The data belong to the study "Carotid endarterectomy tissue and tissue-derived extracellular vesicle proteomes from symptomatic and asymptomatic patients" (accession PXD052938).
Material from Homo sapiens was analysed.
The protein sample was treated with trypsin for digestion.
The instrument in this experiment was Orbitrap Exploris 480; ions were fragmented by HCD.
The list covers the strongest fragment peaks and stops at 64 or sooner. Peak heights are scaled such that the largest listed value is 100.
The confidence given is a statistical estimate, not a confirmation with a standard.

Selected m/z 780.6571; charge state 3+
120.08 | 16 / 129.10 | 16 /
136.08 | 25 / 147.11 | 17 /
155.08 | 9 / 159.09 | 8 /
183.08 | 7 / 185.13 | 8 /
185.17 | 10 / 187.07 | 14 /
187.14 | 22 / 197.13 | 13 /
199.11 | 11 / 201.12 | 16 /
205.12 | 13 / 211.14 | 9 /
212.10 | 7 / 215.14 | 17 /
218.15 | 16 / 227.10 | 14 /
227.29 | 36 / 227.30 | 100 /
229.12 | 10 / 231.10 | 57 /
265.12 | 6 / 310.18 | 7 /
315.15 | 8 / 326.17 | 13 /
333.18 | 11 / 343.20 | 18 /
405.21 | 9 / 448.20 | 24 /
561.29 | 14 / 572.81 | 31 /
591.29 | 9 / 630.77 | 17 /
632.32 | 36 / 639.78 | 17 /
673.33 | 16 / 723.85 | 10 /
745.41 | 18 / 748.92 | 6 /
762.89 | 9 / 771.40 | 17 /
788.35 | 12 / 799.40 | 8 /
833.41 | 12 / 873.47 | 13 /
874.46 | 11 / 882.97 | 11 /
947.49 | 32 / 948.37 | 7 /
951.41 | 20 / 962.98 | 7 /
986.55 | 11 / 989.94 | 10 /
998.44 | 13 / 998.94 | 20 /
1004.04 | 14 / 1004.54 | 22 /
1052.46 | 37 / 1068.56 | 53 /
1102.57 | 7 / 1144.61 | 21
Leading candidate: EAGENW(+3.99)QENPETYEDSFYK
Est. probability: 0.35
Explained peaks: 120.08 = F immonium | 129.10 = y1-H2O | 136.08 = Y immonium | 147.11 = y1 | 159.09 = W immonium | 183.08 = b2-H2O | 310.18 = y2 | 630.77 = y10-H2O^2+ | 639.78 = y10^2+ | 788.35 = y6 | 948.37 = b8 | 951.41 = y7 | 1052.46 = y8